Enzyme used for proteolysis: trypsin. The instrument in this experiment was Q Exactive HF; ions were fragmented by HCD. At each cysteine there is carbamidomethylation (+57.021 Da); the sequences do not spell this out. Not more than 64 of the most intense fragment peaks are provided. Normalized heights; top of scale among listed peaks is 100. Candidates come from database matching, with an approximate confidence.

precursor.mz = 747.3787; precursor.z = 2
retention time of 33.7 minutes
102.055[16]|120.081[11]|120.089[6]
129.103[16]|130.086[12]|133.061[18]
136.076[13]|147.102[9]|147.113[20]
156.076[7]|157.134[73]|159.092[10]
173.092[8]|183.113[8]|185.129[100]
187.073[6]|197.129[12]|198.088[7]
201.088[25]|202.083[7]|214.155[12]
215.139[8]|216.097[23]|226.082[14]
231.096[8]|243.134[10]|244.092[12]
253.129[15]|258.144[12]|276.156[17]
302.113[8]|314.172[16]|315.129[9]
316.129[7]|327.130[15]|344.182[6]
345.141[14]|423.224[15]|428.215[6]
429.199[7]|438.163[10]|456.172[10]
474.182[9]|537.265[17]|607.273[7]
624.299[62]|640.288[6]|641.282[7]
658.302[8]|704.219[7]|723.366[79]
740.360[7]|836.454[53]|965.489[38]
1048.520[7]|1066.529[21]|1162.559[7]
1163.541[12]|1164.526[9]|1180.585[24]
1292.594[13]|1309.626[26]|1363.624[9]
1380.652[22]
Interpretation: IAENTEIVSNFEK (prob. 99%)
Modified residues: none
Theoretical neutral mass: 1492.7409 Da
Precursor error: +1.3 ppm
Explained intensity: 82%
Cleavages seen: 12 of 12
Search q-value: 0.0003
Observed mass: 1492.743 Da
Order taken from the database: none
Peak identities: E immonium (102.055), F immonium (120.081), y1-H2O (129.103), y1-NH3 (130.086), y1 (147.113), a2 (157.134), internal AE-CO (173.092), b2 (185.129), internal NT-H2O (198.088), internal AE (201.088), internal SN (202.083), internal EI-CO (215.139), internal NT (216.097), internal EN-H2O (226.082), internal TE (231.096), internal EI (243.134), internal EN (244.092), y2-H2O (258.144), y2 (276.156), b3 (314.172), internal AEN (315.129), internal ENT-H2O (327.130), internal TEI (344.182), internal ENT (345.141), y3 (423.224), b4 (428.215), internal ENTE (474.182), y4 (537.265), y5-NH3 (607.273), y5 (624.299), b6-H2O (640.288), b6-NH3 (641.282), b6 (658.302), y6 (723.366), y7 (836.454), y8 (965.489), y9-H2O (1048.520), y9 (1066.529), y10 (1180.585), y11-NH3 (1292.594), y11 (1309.626), y12-NH3 (1363.624), y12 (1380.652)